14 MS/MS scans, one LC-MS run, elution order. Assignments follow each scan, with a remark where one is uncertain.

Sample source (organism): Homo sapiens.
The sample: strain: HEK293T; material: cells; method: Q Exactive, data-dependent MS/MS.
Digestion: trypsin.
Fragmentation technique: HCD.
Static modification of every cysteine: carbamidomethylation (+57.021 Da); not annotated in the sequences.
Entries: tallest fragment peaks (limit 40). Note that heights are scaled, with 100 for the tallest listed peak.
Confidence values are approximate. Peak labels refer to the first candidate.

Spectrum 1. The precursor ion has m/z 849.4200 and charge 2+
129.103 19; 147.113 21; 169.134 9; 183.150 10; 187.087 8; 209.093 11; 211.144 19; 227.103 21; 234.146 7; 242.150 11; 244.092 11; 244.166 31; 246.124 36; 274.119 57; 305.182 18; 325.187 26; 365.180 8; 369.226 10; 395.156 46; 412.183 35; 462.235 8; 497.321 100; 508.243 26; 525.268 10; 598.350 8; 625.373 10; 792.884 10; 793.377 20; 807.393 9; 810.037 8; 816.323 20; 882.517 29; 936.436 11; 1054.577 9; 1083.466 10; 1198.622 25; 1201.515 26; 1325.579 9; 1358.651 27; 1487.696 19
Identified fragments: 129.10 is y1-H2O, 147.11 is y1, 183.15 is a2, 209.09 is internal-PE-H2O, 211.14 is b2, 227.10 is internal-PE, 242.15 is internal-LQ, 497.32 is y4, 625.37 is y5, 792.88 is y15 2+, 816.32 is b8, 882.52 is y8, 1054.58 is y10, 1198.62 is y12, 1201.52 is b12, 1358.65 is y13, 1487.70 is y14
Best candidate: LPECGSGDGSLQPPRK [confident, 99%]
Calculated mass: 1696.8203 Da | Organism: Homo sapiens

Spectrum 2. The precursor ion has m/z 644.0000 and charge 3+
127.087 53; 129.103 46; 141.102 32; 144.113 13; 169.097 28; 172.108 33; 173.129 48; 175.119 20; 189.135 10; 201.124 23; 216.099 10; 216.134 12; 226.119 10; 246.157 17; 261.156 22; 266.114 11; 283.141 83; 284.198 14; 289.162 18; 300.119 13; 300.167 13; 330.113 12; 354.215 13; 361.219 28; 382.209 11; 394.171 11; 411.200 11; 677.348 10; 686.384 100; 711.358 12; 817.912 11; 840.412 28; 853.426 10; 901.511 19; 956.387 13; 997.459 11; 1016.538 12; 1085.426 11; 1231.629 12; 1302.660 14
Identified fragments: 144.11 is a1, 172.11 is b1, 173.13 is internal-SI-CO, 175.12 is y1, 201.12 is internal-SI, 216.10 is internal-QS, 216.13 is internal-SK, 283.14 is b2-NH3, 300.17 is b2, 361.22 is y3, 411.20 is b3-NH3, 686.38 is y6, 901.51 is y8, 1016.54 is y9, 1231.63 is y12, 1302.66 is y13
Best candidate: [+43.0058]-KQQSIAGSADSKPIDVSR [probable, 90%]
Calculated mass: 1928.9916 Da | Organism: Homo sapiens

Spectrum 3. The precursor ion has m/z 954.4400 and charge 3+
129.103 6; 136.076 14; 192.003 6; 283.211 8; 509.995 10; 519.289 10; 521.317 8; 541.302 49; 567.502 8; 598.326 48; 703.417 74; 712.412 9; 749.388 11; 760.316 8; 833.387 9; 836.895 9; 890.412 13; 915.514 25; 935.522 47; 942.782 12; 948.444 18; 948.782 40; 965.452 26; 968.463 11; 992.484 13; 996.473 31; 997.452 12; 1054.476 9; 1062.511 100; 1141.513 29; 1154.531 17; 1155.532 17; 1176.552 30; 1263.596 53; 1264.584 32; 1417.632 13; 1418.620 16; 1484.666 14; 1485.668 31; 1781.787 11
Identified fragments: 129.10 is y1-H2O, 136.08 is imm(Y), 519.29 is y4, 749.39 is y6, 833.39 is b8, 948.44 is b18 2+, 965.45 is y8, 968.46 is a9, 996.47 is b9, 1062.51 is y9, 1154.53 is b11, 1155.53 is b11 13C, 1176.55 is y10, 1263.60 is y11, 1484.67 is b14, 1485.67 is b14 13C, 1781.79 is b17-NH3
Best candidate: RGPNYTSGYGTNSELSNPSETESERK isolated at M+1 [probable, 90%]
Calculated mass: 2859.2907 Da | Organism: Homo sapiens

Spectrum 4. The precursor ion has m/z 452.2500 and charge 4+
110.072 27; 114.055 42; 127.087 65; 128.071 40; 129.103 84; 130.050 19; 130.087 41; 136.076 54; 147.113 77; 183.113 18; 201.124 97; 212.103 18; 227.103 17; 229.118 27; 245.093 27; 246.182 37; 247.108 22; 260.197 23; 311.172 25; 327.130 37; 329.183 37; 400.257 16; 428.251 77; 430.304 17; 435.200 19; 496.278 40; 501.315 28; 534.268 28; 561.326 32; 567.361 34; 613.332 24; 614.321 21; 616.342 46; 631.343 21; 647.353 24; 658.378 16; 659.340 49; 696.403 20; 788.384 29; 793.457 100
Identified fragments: 110.07 is imm(H), 129.10 is y1-H2O, 130.09 is y1-NH3, 147.11 is y1, 260.20 is y2, 430.30 is y4, 435.20 is internal-PEHA, 534.27 is internal-PEHAV, 567.36 is y5, 647.35 is internal-PEHAVL, 696.40 is y6, 793.46 is y7
Best candidate: [+43.0058]-KAEVEGKDLPEHAVLK [possible, 60%] or KAEVEGK[+43.0058]DLPEHAVLK [unlikely, 30%]
Same sequence; the site is what is uncertain.
Organism: Homo sapiens

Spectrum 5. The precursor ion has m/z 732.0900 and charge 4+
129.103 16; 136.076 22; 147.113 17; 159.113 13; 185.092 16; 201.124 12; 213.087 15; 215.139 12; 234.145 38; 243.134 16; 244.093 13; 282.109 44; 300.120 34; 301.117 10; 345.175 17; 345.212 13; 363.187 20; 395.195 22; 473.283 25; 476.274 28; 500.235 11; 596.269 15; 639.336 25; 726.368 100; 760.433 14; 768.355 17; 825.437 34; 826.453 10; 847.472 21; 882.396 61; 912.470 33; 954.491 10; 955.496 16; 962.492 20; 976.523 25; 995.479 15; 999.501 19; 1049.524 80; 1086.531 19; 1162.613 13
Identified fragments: 129.10 is y1-H2O, 136.08 is imm(Y), 147.11 is y1, 215.14 is a2, 234.15 is y2, 243.13 is b2, 244.09 is internal-QD, 345.18 is y3-H2O, 363.19 is y3, 476.27 is y4, 596.27 is b5, 639.34 is y5, 726.37 is y6, 768.36 is b7, 825.44 is y7, 882.40 is b8, 912.47 is y8, 995.48 is b9, 999.50 is y9, 1086.53 is y10
Best candidate: IESHETANLQDDRN[+0.9840]SQSSSVSYLESK [possible, 45%] or IESHETANLQDDRNSQ[+0.9840]SSSVSYLESK [unlikely, 25%] or IESHETANLQ[+0.9840]DDRNSQSSSVSYLESK [unlikely, 25%]
Same sequence; the site is what is uncertain.
Organism: Homo sapiens

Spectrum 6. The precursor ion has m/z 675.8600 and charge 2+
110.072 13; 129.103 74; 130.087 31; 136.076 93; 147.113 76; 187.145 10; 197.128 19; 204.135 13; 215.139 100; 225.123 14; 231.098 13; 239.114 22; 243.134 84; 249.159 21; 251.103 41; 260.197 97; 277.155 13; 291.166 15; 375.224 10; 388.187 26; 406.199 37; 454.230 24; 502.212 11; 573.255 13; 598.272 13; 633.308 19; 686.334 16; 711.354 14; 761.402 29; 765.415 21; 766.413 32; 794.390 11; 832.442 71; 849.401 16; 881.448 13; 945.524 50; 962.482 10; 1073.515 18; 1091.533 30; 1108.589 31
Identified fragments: 129.10 is y1-H2O, 130.09 is y1-NH3, 136.08 is imm(Y), 147.11 is y1, 215.14 is a2, 225.12 is b2-H2O, 243.13 is b2, 249.16 is internal-LY-CO, 260.20 is y2, 277.16 is internal-LY, 375.22 is y3, 388.19 is b3-H2O, 406.20 is b3, 502.21 is internal-KEED, 633.31 is y5, 761.40 is y6, 832.44 is y7, 945.52 is y8, 1073.52 is b9-H2O, 1091.53 is b9, 1108.59 is y9
Best candidate: ELYLAKEEDLK [confident, 99%]
Calculated mass: 1349.7078 Da | Organism: Homo sapiens

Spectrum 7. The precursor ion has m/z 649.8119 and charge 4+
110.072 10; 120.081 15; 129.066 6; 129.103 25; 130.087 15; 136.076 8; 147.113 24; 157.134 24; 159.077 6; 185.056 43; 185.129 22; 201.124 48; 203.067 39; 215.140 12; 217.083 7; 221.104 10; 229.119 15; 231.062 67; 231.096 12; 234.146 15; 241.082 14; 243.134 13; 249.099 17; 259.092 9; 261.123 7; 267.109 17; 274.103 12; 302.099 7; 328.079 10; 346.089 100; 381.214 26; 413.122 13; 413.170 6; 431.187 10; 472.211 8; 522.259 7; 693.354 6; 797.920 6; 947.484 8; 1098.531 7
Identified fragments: 110.07 is imm(H), 120.08 is imm(F), 129.10 is y1-H2O, 130.09 is y1-NH3, 147.11 is y1, 159.08 is internal-SA, 201.12 is internal-DI-CO, 203.07 is a2, 215.14 is internal-IE-CO, 229.12 is internal-DI, 231.06 is b2, 231.10 is internal-EE-CO, 234.15 is y2, 241.08 is internal-EE-H2O, 243.13 is internal-IE, 249.10 is internal-EH-H2O, 259.09 is internal-EE, 267.11 is internal-EH, 302.10 is internal-EGD, 328.08 is b3-H2O, 346.09 is b3, 381.21 is y3, 797.92 is y14 2+, 947.48 is y9
Best candidate: DDDIEEGDLPEHKRPSAPVDFSK [probable, 90%]
Calculated mass: 2595.2089 Da | Organism: Homo sapiens

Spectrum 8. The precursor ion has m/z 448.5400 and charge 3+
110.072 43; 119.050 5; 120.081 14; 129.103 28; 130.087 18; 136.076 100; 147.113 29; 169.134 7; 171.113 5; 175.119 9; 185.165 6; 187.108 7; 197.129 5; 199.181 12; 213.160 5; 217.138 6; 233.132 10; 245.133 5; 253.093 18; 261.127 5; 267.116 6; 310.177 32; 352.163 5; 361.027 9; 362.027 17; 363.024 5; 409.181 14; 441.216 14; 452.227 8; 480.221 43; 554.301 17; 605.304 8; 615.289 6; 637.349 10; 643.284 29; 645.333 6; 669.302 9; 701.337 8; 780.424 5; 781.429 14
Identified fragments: 110.07 is imm(H), 129.10 is y1-H2O, 130.09 is y1-NH3, 136.08 is imm(Y), 147.11 is y1, 217.14 is internal-LM-CO, 233.13 is internal-M[+15.9949]L-CO, 245.13 is internal-LM, 253.09 is b2, 261.13 is internal-M[+15.9949]L, 310.18 is y2, 352.16 is b3, 409.18 is b4, 441.22 is y3, 452.23 is a5, 480.22 is b5, 554.30 is y4, 615.29 is a6, 643.28 is b6, 701.34 is y5
Best candidate: HDVGAYM[+15.9949]LMYK [probable, 90%]
Calculated mass: 1342.6050 Da | Organism: Homo sapiens

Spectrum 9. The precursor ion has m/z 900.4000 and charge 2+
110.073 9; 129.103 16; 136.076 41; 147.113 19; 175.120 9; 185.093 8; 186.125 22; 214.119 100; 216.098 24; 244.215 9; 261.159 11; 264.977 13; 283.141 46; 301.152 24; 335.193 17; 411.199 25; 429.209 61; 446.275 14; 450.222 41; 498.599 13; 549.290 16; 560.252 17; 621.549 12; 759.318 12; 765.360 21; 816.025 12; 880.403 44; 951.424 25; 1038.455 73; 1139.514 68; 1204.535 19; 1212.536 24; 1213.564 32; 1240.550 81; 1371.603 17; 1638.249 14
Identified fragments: 129.10 is y1-H2O, 147.11 is y1, 186.13 is a2, 214.12 is b2, 216.10 is internal-SQ, 283.14 is b3-H2O, 301.15 is b3, 335.19 is y3, 411.20 is b4-H2O, 429.21 is b4, 450.22 is y4, 549.29 is y5, 560.25 is b5, 765.36 is y7, 880.40 is y8, 951.42 is y9, 1038.46 is y10, 1139.51 is y11, 1240.55 is y12, 1371.60 is y13
Best candidate: [+43.0058]-GLSQMTTSADTDVDTSK [confident, 99%]
Calculated mass: 1798.7891 Da | Organism: Homo sapiens

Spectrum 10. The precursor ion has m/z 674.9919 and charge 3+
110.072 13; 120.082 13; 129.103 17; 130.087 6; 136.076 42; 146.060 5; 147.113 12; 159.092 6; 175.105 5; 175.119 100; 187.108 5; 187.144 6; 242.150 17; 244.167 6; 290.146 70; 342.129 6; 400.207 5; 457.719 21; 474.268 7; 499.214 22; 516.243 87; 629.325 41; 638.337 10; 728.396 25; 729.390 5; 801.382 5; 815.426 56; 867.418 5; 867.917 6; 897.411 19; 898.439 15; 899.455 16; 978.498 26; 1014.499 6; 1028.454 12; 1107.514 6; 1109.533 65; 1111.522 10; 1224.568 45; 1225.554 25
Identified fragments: 136.08 is imm(Y), 175.12 is y1, 187.11 is internal-SV, 290.15 is y2, 342.13 is internal-PED, 400.21 is b6 2+, 457.72 is b7 2+, 499.21 is y4-NH3, 516.24 is y4, 629.33 is y5, 728.40 is y6, 815.43 is y7, 867.42 is b14 2+, 867.92 is b14 2+ 13C, 897.41 is b7-NH3, 978.50 is y8, 1028.45 is b8-NH3, 1109.53 is y9, 1224.57 is y10
Best candidate: RRLEEDDMYSVLPEDR [confident, 99%]
Calculated mass: 2021.9477 Da | Organism: Homo sapiens

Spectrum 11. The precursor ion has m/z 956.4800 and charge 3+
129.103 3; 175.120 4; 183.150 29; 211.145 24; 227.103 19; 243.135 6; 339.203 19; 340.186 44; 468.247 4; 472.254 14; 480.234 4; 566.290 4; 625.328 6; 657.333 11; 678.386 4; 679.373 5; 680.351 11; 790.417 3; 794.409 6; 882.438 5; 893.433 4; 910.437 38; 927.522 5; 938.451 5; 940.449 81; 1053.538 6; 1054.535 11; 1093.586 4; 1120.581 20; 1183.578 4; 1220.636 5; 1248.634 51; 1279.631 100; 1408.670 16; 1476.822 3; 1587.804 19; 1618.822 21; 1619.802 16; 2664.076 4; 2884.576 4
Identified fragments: 175.12 is y1, 183.15 is internal-PI-CO, 211.15 is internal-PI, 227.10 is internal-EP, 243.14 is internal-LE, 339.20 is internal-PIQ, 340.19 is internal-EPI, 468.25 is internal-EPIQ, 472.25 is y4, 480.23 is b4, 657.33 is y6, 678.39 is internal-PIQPLE, 680.35 is b6, 794.41 is b14 2+, 910.44 is b8, 940.45 is y9, 1053.54 is y10, 1054.54 is y10 13C, 1120.58 is b10, 1220.64 is a11, 1248.63 is b11, 1279.63 is y12, 1408.67 is y13, 1587.80 is b14, 1618.82 is y15
Best candidate: ERGHTVTEPIQPLEPELPGEGQPEAR isolated at M+1 [probable, 90%]
Calculated mass: 2865.4257 Da | Organism: Homo sapiens

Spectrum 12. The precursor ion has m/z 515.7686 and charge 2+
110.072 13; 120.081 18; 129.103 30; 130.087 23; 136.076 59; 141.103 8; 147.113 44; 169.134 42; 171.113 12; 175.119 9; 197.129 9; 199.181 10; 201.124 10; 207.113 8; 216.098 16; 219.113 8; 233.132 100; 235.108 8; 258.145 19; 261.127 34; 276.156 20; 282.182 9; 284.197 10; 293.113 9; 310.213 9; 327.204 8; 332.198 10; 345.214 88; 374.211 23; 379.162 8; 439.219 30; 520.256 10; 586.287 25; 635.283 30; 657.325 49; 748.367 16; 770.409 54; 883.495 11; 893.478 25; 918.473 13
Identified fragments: 120.08 is imm(F), 129.10 is y1-H2O, 130.09 is y1-NH3, 136.08 is imm(Y), 147.11 is y1, 197.13 is b2-CH4SO, 219.11 is internal-AF, 233.13 is a2, 258.15 is y2-H2O, 261.13 is b2, 276.16 is y2, 293.11 is internal-YE, 310.21 is b3-CH4SO, 332.20 is internal-LAF, 374.21 is b3, 439.22 is y3, 586.29 is y4, 657.33 is y5, 770.41 is y6, 883.50 is y7
Best candidate: M[+15.9949]LLAFYEK [confident, 99%]
Calculated mass: 1029.5205 Da | Organism: Homo sapiens

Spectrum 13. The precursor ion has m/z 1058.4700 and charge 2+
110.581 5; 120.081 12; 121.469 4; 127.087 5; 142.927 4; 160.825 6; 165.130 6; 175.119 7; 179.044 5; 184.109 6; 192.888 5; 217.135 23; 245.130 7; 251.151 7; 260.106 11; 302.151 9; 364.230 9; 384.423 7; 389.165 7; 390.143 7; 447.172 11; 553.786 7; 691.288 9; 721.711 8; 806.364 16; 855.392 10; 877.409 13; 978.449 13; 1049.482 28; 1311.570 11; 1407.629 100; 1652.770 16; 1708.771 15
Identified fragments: 120.08 is imm(F), 175.12 is y1, 217.14 is internal-PF-CO, 245.13 is internal-PF, 260.11 is b2, 302.15 is internal-FGP, 389.17 is b3-H2O, 390.14 is b3-NH3, 447.17 is b4-NH3, 691.29 is b6-NH3, 806.36 is y7, 877.41 is y8, 978.45 is y9, 1049.48 is y10, 1407.63 is y14, 1708.77 is y17
Best candidate: QMFGPFPSSSATAACNATNR isolated at M+1 [likely, 80%] or Q[+0.9840]MFGPFPSSSATAACNATNR [unlikely, 5%]
Either deamidation, or the instrument picked a heavier isotope.
Organism: Homo sapiens

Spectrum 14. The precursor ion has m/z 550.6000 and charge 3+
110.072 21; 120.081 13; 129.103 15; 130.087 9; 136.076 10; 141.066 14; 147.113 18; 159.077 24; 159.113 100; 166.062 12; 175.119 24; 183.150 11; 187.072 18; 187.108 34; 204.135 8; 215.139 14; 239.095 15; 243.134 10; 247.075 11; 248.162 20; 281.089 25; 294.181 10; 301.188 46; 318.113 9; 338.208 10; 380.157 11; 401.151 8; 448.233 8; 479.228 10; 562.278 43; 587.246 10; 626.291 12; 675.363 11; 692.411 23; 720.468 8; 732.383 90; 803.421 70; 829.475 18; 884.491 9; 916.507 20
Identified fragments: 159.08 is internal-DA-CO, 159.11 is a2, 175.12 is y1, 187.07 is internal-DA, 187.11 is b2, 215.14 is internal-Q[+0.9840]I-CO, 243.13 is internal-Q[+0.9840]I, 247.08 is internal-MD, 318.11 is internal-MDA, 448.23 is y3, 562.28 is y4, 587.25 is b6-H2O, 675.36 is y5, 732.38 is y6, 803.42 is y7, 916.51 is y8
Best candidate: SVMDATQ[+0.9840]IAGLNCLR [possible, 55%] or SVMDATQIAGLNCLR isolated at M+1 [unlikely, 30%]
Either deamidation, or the instrument picked a heavier isotope.
Organism: Homo sapiens